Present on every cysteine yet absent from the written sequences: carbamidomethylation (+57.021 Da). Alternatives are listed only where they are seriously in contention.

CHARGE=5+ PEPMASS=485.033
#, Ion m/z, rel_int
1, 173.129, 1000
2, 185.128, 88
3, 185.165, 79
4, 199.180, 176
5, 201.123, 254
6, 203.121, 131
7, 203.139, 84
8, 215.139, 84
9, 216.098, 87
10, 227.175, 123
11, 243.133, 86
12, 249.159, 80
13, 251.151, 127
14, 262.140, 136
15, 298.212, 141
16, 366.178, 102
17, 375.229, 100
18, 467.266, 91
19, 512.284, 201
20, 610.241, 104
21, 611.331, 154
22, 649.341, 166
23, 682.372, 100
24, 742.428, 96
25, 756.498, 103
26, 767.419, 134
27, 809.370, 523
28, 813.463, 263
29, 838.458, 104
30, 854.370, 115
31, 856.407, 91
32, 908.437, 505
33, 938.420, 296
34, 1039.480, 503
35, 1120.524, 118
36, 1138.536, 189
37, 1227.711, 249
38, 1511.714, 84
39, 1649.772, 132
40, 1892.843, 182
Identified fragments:
173.129  a2
809.370  y6
908.437  y7
1039.480  y8
938.420  y15-NH3++
201.123  b2
512.284  y4
1138.536  b10
1892.843  y15
649.341  y5
262.140  y2
251.151  internal HL
1120.524  b10-H2O
366.178  internal HLD
216.098  internal NT
215.139  internal TL
1511.714  y12
Assignment: TVNTLDEHLDMLMVCHHLDK
Reliability: 0.99
Matched intensity: 62%
Bonds covered: 10 of 19
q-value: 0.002
Measured neutral mass: 2420.129 Da
Peptide ends: one end was not made by the enzyme
Residues whose order the peaks leave open: T1-V2, N3-L5, D6-H8, L9-D10, M11-L12, H17-L18, D19-K20

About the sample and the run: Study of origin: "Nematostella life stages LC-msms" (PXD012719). The sample material stems from Nematostella vectensis. Proteins were digested with trypsin. MS/MS acquired on Q Exactive. Where isotope peaks gave a fragment's charge, it was converted to its singly charged m/z.